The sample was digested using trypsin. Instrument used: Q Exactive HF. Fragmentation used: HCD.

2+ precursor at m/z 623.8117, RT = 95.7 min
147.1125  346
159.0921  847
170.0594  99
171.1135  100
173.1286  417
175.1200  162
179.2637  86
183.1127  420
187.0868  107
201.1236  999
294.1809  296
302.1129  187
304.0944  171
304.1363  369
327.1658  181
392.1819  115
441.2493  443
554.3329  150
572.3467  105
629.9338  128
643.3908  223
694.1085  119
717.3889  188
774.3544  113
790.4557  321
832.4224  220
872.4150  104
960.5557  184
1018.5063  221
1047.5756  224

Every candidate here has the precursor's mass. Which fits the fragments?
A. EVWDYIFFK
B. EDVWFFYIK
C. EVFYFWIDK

A, EVWDYIFFK. Ion matches (b and y): 7 for A, 2 for B and 3 for C.

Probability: 99%
Identified fragments:
- 201.1236: a2
- 159.0921: Imm-W
- 441.2493: y3
- 147.1125: y1
- 294.1809: y2
- 1018.5063: y7
- 832.4224: y6
- 717.3889: y5
- 302.1129: int(WD)
- 554.3329: y4
- 392.1819: int(DYI)